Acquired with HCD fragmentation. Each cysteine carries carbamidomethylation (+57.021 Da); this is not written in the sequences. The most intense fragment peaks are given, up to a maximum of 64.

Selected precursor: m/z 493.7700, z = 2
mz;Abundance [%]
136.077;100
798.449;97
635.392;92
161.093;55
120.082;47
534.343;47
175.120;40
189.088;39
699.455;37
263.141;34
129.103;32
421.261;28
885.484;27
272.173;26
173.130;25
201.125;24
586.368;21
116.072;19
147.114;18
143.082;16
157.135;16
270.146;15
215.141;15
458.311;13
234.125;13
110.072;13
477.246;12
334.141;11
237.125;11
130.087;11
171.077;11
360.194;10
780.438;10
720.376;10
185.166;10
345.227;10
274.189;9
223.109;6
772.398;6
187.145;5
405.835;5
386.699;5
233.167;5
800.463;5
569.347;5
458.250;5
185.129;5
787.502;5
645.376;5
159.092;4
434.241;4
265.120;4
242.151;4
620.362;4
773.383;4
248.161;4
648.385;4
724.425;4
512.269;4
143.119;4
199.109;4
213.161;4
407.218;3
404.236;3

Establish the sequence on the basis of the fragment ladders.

The precursor's neutral mass is 985.525 Da, given m/z 493.7700 and charge 2+.

The y-ion series, read from the C-terminus, with a start of 19.018 (water plus a proton):
y1 175.120: +156.102 = R
y2 274.189: +99.069 = V
y3 421.261: +147.072 = F
y4 534.343: +113.082 = L/I
y5 635.392: +101.049 = T
y6 798.449: +163.057 = Y
y7 885.484: +87.035 = S
Gap from the last y ion to MH+: 101.05 = T

Peptide matched to the spectrum: TSYTLFVR, computed mass 985.523 Da. The ladders do not distinguish L from I.

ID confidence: probable
Peaks accounted for: 120.082 is imm(F) | 136.077 is imm(Y) | 161.093 is a2 | 171.077 is b2-H2O | 175.120 is y1 | 187.145 is int. TL-CO | 189.088 is b2 | 215.141 is int. TL | 237.125 is int. YT-CO | 265.120 is int. YT | 274.189 is y2 | 334.141 is b3-H2O | 404.236 is y3-NH3 | 421.261 is y3 | 434.241 is y7-H2O++ | 534.343 is y4 | 635.392 is y5 | 780.438 is y6-H2O | 798.449 is y6 | 885.484 is y7